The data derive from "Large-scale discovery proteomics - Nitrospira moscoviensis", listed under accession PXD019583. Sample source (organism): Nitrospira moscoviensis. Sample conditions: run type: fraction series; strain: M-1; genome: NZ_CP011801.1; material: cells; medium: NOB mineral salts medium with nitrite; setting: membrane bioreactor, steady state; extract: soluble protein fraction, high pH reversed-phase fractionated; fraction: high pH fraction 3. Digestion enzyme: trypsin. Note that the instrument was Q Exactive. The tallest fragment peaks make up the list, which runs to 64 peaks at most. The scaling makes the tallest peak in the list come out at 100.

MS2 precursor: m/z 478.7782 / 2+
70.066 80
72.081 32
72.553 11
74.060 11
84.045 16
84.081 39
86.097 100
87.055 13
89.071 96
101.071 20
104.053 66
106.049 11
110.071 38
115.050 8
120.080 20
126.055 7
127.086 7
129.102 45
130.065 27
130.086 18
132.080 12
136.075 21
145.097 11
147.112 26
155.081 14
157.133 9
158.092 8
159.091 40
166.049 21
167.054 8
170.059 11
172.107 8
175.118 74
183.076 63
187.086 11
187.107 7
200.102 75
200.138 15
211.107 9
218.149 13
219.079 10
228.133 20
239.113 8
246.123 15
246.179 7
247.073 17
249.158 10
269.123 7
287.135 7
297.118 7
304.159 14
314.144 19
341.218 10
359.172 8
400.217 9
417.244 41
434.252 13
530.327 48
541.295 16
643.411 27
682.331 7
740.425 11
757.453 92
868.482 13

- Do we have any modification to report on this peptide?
  Negative.

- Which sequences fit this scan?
  * AQNLLLER (confidence 0.99)

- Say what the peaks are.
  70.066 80 ?
72.081 32 ?
72.553 11 ?
74.060 11 ?
84.045 16 Imm-E-18
84.081 39 ?
86.097 100 Imm-L/I
87.055 13 Imm-N
89.071 96 ?
101.071 20 Imm-Q
104.053 66 ?
106.049 11 ?
110.071 38 ?
115.050 8 ?
120.080 20 ?
126.055 7 ?
127.086 7 ?
129.102 45 ?
130.065 27 ?
130.086 18 ?
132.080 12 ?
136.075 21 ?
145.097 11 ?
147.112 26 ?
155.081 14 ?
157.133 9 ?
158.092 8 y1-17
159.091 40 ?
166.049 21 ?
167.054 8 ?
170.059 11 ?
172.107 8 a2
175.118 74 y1
183.076 63 b2-17
187.086 11 ?
187.107 7 ?
200.102 75 b2
200.138 15 int NL-28
211.107 9 ?
218.149 13 ?
219.079 10 ?
228.133 20 int NL
239.113 8 ?
246.123 15 ?
246.179 7 ?
247.073 17 ?
249.158 10 ?
269.123 7 ?
287.135 7 y2-17
297.118 7 b3-17
304.159 14 y2
314.144 19 b3
341.218 10 int NLL
359.172 8 ?
400.217 9 y3-17
417.244 41 y3
434.252 13 y7-18(2+)
530.327 48 y4
541.295 16 ?
643.411 27 y5
682.331 7 ?
740.425 11 y6-17
757.453 92 y6
868.482 13 y7-17

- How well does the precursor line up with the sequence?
  Compared with the calculated m/z (478.7798), the error amounts to -3.4 ppm.

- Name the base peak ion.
  The peak at m/z 86.097 comes from Imm-L/I, that is, the immonium ion of leucine or isoleucine.

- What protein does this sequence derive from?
  Pyruvate dehydrogenase E1 component (pdhA, A0A0K2GIK6), residues 746 to 753.